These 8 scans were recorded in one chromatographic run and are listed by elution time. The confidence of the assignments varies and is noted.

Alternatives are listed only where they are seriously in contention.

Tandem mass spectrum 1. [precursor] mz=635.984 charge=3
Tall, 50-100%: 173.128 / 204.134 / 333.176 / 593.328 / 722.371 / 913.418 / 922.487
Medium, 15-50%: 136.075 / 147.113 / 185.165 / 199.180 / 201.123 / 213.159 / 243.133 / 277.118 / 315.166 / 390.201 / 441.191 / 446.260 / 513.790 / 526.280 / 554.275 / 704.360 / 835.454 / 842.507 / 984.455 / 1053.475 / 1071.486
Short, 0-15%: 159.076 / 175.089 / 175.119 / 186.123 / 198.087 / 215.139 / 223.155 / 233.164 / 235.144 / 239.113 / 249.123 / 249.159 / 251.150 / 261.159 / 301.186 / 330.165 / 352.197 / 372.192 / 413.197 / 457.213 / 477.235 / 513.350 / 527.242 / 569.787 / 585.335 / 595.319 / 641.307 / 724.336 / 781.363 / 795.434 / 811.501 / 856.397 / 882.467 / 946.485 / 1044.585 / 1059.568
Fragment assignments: {"147.11": "y1", "204.13": "y3++", "593.33": "y5", "722.37": "y6", "835.45": "y7", "159.08": "b2", "1071.49": "b10", "704.36": "y6-H2O", "1053.48": "b10-H2O", "527.24": "b10-H2O++", "372.19": "int(EFL-H2O)", "390.20": "int(EFL)"}
Putative peptide: SAIPEKSNEDIEGEFLK
Est. probability: 90%
Modified residues: none
Formula: C83H132N20O31
Taxon: Tepidimicrobium xylanilyticum
Neutral mass: 1904.930 Da

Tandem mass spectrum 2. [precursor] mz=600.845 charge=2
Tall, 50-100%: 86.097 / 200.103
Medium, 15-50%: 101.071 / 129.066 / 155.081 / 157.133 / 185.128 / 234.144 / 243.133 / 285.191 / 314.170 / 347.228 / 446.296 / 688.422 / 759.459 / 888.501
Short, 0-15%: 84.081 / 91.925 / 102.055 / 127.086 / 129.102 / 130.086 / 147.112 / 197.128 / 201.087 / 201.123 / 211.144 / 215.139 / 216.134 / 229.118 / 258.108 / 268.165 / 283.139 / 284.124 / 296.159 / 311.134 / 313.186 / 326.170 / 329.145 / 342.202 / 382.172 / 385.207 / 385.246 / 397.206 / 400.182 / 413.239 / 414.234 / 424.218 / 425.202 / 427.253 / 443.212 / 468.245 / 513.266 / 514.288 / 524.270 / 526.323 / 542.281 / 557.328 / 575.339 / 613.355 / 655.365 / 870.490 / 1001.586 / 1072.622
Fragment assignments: {"147.11": "y1", "575.34": "y5", "688.42": "y6", "759.46": "y7", "888.50": "y8", "1072.62": "y10", "313.19": "b3", "513.27": "b5", "129.10": "y1-H2O", "130.09": "y1-NH3", "557.33": "y5-H2O", "870.49": "y8-H2O", "296.16": "b3-NH3", "424.22": "b4-H2O", "425.20": "b4-NH3", "101.07": "a1", "285.19": "a3", "84.08": "immonium K-NH3", "86.10": "immonium L/I", "102.06": "immonium E"}
Putative peptide: QIAEAIRGNTK
Est. probability: 45%
Alternatives: QAIEAIRGNTK (confidence 10%)
Neutral mass: 1199.675 Da

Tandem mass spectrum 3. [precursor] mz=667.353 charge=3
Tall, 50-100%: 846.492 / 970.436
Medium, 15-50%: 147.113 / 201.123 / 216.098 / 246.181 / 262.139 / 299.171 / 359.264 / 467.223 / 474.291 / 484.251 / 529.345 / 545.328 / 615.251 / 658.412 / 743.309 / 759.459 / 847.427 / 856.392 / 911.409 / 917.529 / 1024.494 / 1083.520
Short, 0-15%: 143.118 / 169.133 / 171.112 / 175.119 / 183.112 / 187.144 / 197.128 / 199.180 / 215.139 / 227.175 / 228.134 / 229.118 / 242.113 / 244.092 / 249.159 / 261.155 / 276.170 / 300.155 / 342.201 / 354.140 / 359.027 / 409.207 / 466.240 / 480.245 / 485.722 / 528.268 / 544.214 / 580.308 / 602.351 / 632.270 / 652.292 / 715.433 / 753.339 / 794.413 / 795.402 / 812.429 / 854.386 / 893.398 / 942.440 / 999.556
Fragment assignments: none
Putative peptide: no peptide assigned
Neutral mass: 1999.037 Da

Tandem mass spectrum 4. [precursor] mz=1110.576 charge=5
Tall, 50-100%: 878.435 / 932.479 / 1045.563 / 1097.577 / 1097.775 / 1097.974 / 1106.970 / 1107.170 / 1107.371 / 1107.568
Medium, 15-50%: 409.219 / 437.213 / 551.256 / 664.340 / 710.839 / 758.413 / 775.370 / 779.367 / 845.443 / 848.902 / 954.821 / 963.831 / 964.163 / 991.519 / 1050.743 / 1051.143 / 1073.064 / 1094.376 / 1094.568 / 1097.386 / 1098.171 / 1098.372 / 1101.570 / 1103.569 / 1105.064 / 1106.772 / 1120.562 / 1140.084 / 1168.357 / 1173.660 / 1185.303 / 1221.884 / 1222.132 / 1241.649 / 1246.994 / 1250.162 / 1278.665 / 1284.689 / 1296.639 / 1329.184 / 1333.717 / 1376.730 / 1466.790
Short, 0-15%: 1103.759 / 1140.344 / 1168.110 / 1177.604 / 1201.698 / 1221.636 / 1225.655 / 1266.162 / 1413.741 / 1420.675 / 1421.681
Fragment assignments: none
Putative peptide: none found
Neutral mass: 5547.844 Da

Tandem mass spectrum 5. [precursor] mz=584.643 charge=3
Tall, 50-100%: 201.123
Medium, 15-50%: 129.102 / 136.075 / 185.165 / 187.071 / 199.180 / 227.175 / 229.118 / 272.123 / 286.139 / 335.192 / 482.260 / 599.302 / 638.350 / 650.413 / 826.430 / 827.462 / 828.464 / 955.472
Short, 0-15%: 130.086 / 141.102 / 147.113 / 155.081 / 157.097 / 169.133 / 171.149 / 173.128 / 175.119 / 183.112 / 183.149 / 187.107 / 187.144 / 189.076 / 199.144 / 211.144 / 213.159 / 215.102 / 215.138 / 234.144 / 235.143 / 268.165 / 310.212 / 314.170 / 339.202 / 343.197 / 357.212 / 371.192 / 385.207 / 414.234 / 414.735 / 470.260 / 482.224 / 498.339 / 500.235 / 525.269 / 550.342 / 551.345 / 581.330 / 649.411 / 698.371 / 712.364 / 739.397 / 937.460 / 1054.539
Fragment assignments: none
Putative peptide: no reliable match
Neutral mass: 1750.907 Da

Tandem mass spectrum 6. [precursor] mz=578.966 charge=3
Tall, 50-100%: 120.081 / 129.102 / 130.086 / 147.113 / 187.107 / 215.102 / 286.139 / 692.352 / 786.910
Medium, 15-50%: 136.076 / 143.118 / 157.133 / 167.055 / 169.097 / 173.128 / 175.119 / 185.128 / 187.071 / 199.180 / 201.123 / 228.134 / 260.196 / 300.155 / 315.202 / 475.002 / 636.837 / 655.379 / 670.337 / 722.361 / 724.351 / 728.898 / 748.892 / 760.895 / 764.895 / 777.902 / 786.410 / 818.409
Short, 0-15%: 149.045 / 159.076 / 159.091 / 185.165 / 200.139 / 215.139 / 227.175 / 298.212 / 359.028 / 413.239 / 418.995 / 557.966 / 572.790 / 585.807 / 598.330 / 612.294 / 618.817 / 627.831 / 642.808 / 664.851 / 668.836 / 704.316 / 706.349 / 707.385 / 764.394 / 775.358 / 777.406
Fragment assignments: none
Putative peptide: no confident match
Neutral mass: 1733.876 Da

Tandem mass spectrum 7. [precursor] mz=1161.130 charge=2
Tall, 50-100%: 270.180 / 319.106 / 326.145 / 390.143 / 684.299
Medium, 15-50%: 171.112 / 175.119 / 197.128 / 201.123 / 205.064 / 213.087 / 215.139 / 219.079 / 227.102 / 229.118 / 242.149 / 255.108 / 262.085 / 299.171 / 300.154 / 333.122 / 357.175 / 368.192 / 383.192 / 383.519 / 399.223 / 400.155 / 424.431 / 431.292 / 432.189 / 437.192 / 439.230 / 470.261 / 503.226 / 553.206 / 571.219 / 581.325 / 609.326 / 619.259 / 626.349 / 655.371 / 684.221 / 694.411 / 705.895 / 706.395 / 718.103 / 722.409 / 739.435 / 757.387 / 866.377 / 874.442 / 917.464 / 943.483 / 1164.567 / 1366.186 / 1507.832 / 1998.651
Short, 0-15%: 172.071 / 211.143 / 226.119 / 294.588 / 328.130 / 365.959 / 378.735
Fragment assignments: none
Putative peptide: unassigned
Neutral mass: 2320.245 Da

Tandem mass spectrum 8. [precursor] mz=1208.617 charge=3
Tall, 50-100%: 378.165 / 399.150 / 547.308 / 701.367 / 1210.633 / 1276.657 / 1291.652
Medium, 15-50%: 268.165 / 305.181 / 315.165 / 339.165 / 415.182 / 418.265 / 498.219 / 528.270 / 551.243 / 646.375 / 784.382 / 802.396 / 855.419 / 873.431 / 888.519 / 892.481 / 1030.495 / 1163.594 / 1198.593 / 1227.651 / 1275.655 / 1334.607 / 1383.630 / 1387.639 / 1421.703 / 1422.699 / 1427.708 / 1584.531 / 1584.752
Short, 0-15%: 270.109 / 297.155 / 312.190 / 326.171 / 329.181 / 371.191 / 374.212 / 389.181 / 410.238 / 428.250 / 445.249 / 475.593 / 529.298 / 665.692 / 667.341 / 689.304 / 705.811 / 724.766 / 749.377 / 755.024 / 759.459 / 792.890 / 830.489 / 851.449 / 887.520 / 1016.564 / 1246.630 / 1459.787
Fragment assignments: none
Putative peptide: unidentified
Neutral mass: 3622.829 Da

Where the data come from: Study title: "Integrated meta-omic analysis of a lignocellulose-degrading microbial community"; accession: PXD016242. Sample details: organism: SEM1b microbial consortium (Ruminiclostridium thermocellum, Coprothermobacter proteolyticus, Methanothermobacter thermautotrophicus and others); material: cells from culture; medium: spruce cellulose medium; time: 18 h. The sample was digested using trypsin. Fragmentation was carried out by HCD, with Q Exactive as the instrument.